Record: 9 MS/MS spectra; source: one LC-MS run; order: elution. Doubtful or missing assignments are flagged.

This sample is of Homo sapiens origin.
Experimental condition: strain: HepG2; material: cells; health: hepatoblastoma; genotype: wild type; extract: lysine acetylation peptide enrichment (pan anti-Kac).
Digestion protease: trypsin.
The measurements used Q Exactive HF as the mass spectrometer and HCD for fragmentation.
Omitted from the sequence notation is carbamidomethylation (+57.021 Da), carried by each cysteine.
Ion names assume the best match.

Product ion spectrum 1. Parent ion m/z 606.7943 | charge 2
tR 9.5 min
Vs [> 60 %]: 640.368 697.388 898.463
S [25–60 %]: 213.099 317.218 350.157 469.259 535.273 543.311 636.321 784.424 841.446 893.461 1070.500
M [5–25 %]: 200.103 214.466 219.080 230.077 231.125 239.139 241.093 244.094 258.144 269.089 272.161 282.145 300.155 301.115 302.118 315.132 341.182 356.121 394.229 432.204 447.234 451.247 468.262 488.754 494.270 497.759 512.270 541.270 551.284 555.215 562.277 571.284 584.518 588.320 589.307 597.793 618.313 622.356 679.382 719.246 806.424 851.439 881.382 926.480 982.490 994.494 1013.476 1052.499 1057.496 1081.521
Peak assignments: b3 200.103 | internal-GDG 230.077 | internal-AGD 244.094 | internal-EK[Acetyl]-CO 272.161 | internal-EK[Acetyl]-H2O 282.145 | internal-EK[Acetyl] 300.155 | internal-AGDG 301.115 | b4 315.132 | y2 317.218 | y4 543.311 | b8-H2O 555.215 | y12-H2O++ 562.277 | y12++ 571.284 | precursor-H2O++ 597.793 | y5-H2O 622.356 | y5 640.368 | y6-H2O 679.382 | y6 697.388 | y7 784.424 | y8 841.446 | y9 898.463 | y10 1013.476 | y11-H2O 1052.499 | y11 1070.500
Possible peptides: {"AAGDGGSGPPEK[Acetyl]K": "probable", "AAGDGGSGPPEKK[Acetyl]": "outside chance"}
The fragments leave the site open.
Chemical formula: C50H81N15O20
Theoretical neutral mass: 1211.5782 Da
Intensity explained: 50%
Cleavages seen: 10 of 12
Neutral mass: 1211.574 Da

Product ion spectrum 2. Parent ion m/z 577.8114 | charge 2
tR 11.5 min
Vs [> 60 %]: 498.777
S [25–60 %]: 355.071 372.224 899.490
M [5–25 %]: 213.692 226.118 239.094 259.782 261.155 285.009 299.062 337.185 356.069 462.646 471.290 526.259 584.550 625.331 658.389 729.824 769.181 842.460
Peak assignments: internal-PQ 226.118 | y3 372.224 | y4 471.290 | y10++ 498.777 | internal-PGGGSK[Acetyl] 526.259 | y8 842.460 | y9 899.490
Possible peptides: {"SAPGGGSK[Acetyl]VPQK": "probable"}
Chemical formula: C49H83N15O17
Theoretical neutral mass: 1153.6091 Da
Intensity explained: 54%
Cleavages seen: 5 of 11
Neutral mass: 1153.608 Da

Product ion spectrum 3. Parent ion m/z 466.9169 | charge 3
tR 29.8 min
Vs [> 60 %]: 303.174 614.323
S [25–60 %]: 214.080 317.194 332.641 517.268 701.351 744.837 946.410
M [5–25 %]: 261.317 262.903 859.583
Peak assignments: y2 303.174 | y4 517.268 | y5 614.323 | y6 701.351
Possible peptides: {"GK[Acetyl]TAQGLSPVDQR": "probable", "[Acetyl]-GKTAQGLSPVDQR": "outside chance"}
The fragments leave the site open.
Chemical formula: C58H99N19O21
Theoretical neutral mass: 1397.7263 Da
Intensity explained: 48%
Cleavages seen: 4 of 12
Neutral mass: 1397.729 Da

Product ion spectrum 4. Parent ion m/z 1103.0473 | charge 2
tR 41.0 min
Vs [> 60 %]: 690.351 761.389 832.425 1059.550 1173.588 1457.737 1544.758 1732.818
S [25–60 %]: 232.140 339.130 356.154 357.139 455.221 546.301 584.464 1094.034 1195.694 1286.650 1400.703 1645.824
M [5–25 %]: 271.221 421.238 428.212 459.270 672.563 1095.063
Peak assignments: y2 232.140 | b4-H2O 356.154 | b4-NH3 357.139 | b5-H2O 455.221 | y4 459.270 | y5 546.301 | y7 690.351 | y8 761.389 | y9 832.425 | y12 1059.550 | precursor-H2O++ 1094.034 | y13 1173.588 | y15 1400.703 | y16 1457.737 | y17 1544.758 | y18 1645.824
Possible peptides: {"QSSAVSTSGNLNGGIAAGSSGK[Acetyl]GR": "secure"}
Chemical formula: C87H149N31O36
Theoretical neutral mass: 2204.0782 Da
Intensity explained: 73%
Cleavages seen: 12 of 23
Neutral mass: 2204.080 Da

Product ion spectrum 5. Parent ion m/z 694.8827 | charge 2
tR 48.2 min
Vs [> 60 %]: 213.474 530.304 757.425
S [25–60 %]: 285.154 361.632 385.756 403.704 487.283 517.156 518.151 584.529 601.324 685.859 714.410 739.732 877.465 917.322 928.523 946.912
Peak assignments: b3 285.154 | y5 487.283 | y6 601.324 | precursor-H2O++ 685.859 | y7 714.410 | y8 877.465
Possible peptides: {"QGVGK[Acetyl]YINPAATK": "probable"}
Chemical formula: C62H101N17O19
Theoretical neutral mass: 1387.7460 Da
Intensity explained: 28%
Cleavages seen: 5 of 12
Neutral mass: 1387.751 Da

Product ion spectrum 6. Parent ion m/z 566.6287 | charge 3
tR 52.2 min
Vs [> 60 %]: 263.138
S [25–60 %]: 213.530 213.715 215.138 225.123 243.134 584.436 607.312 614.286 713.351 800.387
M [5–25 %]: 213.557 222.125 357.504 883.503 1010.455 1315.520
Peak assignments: a2 215.138 | b2-H2O 225.123 | b2 243.134 | y11++ 607.312 | y5 614.286 | y6 713.351 | y7 800.387
Possible peptides: {"ELEISVGK[Acetyl]SVSHENK": "probable"}
Chemical formula: C72H120N20O27
Theoretical neutral mass: 1696.8632 Da
Intensity explained: 42%
Cleavages seen: 5 of 14
Neutral mass: 1696.864 Da

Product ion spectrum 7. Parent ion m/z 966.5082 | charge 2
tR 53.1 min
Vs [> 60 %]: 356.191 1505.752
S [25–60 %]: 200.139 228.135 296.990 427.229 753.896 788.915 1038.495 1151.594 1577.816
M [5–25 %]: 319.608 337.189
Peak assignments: a2 200.139 | b2 228.135 | b3 356.191 | b4 427.229 | y16++ 788.915 | y11 1038.495 | y12 1151.594 | y15 1505.752
Possible peptides: {"NLQAPSK[Acetyl]LTNSSSTGTVGK": "probable"}
Chemical formula: C80H138N24O31
Theoretical neutral mass: 1930.9960 Da
Intensity explained: 73%
Cleavages seen: 5 of 18
Neutral mass: 1931.002 Da

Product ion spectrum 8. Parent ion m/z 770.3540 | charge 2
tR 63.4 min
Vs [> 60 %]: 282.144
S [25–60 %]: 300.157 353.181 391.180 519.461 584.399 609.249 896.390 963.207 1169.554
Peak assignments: b2-H2O 282.144 | b2 300.157 | b3-H2O 353.181 | y3 391.180 | y5 609.249 | y8 896.390
Possible peptides: {"EK[Acetyl]ASWSSLSMDEK": "favoured", "[Acetyl]-EKASWSSLSMDEK": "outside chance"}
The fragments leave the site open.
Neutral mass: 1538.693 Da

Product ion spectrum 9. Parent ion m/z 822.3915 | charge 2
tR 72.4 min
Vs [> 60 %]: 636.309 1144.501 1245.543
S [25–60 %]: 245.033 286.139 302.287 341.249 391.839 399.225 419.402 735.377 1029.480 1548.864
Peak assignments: internal-DK[Acetyl] 286.139 | b3 399.225 | y6 636.309 | y7 735.377 | y9 1029.480 | y10 1144.501 | y11 1245.543
Possible peptides: {"IDK[Acetyl]TDYMVGSYGPR": "probable"}
Chemical formula: C72H110N18O24S
Theoretical neutral mass: 1642.7661 Da
Intensity explained: 72%
Cleavages seen: 5 of 13
Neutral mass: 1642.768 Da